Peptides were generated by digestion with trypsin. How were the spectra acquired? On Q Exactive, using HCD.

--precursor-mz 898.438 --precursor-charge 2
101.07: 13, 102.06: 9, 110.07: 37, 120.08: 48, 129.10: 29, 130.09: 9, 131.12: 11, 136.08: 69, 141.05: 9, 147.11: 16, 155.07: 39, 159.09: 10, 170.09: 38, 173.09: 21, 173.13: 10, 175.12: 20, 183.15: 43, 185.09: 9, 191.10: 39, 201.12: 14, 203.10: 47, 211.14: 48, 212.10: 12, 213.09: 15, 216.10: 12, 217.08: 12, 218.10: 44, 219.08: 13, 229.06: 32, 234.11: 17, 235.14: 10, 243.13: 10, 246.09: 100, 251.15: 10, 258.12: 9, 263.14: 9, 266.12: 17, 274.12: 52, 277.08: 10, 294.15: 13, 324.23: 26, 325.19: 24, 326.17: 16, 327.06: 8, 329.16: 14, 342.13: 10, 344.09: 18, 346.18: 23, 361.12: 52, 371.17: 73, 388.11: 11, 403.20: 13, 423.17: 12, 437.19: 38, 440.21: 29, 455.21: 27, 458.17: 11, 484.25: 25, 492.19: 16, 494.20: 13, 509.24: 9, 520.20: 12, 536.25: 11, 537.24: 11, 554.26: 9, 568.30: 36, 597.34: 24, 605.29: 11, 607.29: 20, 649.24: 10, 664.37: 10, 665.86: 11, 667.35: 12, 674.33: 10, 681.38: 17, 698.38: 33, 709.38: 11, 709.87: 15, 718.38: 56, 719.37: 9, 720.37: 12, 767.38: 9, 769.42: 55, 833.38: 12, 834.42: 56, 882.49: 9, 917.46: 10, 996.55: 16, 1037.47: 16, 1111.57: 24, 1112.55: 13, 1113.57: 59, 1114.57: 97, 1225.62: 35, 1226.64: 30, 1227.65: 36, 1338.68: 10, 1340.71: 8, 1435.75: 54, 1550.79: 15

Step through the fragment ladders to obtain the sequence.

The precursor at m/z 898.438, charge 2+, has a neutral mass of 1794.861 Da.

y ions read from the C-terminal end; the starting point is water plus a proton (19.018):
y2 234.11: +215.09 = a mass that would fit N + T, or Q + S
y3 371.17: +137.06 = H
y4 484.25: +113.08 = L/I
y5 597.34: +113.09 = L/I
y6 698.38: +101.04 = T
y7 769.42: +71.04 = A
y8 882.49: +113.07 = L/I
y9 996.55: +114.06 = N
y10 1111.57: +115.02 = D
y11 1225.62: +114.05 = N
y13 1435.75: +210.13 = a mass that would fit L/I + P
y14 1550.79: +115.04 = D
From: last y ion; to: whole peptide (MH+); difference: 245.08 = a mass that would fit M + N

We read the b series from the N-terminus, starting from a proton (1.007):
b2 246.09: +245.08 = a mass that would fit M + N
b3 361.12: +115.03 = D
b4 458.17: +97.05 = P

Joining the ladders at b 458.17 and y 1225.62: 113.09 = L/I

The steps fix [245.08]DPLNDNLATLLH[215.09], where a mass stands for residues that they leave open. Any L could be I.

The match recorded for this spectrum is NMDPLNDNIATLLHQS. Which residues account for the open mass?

- NM: calculated 245.083, observed 245.08
- QS: calculated 215.091, observed 215.09
Calculated mass 1794.857 Da; observed 1794.861 Da.

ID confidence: near certain, 99%
Annotation: 234.11 [y2]; 371.17 [y3]; 484.25 [y4]; 597.34 [y5]; 698.38 [y6]; 769.42 [y7]; 882.49 [y8]; 996.55 [y9]; 1111.57 [y10]; 1225.62 [y11]; 1338.68 [y12]; 1435.75 [y13]; 718.38 [y13^2+]; 1550.79 [y14]; 246.09 [b2]; 361.12 [b3]; 458.17 [b4]; 216.10 [y2-18]; 217.08 [y2-17]; 709.38 [y13-18^2+]; 709.87 [y13-17^2+]; 767.38 [y14-17^2+]; 229.06 [b2-17]; 344.09 [b3-17]; 218.10 [a2]; 325.19 [int(PLN)]; 326.17 [int(DPL)]; 440.21 [int(DPLN)]; 554.26 [int(PLNDN)]; 101.07 [immonium Q]; 110.07 [immonium H]